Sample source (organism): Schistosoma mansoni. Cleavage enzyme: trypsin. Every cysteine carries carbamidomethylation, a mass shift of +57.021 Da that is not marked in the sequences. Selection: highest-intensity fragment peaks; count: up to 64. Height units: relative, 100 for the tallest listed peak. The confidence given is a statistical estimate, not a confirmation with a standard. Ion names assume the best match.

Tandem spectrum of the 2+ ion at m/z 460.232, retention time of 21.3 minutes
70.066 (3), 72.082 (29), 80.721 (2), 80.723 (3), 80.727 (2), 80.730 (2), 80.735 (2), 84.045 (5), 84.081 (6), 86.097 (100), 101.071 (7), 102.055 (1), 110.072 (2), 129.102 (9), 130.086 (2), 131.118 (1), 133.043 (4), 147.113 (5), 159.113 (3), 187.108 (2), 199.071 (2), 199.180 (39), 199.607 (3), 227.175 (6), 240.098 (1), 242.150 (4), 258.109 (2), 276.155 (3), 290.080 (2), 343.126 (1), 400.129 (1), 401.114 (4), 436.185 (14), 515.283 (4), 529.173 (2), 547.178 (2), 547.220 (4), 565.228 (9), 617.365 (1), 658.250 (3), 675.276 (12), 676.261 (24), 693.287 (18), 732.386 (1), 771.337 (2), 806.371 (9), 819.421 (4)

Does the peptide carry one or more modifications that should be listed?
No, none to report.

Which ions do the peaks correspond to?
mz,ion
84.045,immonium E-H2O
84.081,immonium K-NH3
86.097,immonium L/I
101.071,immonium Q
102.055,immonium E
129.102,y1-H2O
130.086,y1-NH3
133.043,immonium C(cam)
147.113,y1
199.180,a2
227.175,b2
240.098,int QE-H2O
242.150,int LQ
258.109,int QE
276.155,y2
290.080,int EC
436.185,y3
547.178,int QECE
547.220,y4-H2O
565.228,y4
675.276,y5-H2O
676.261,y5-NH3
693.287,y5
806.371,y6

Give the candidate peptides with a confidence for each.
LLQECEK (prob. 0.99)

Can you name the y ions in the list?
y1, y2, y3, y4, y5 and y6.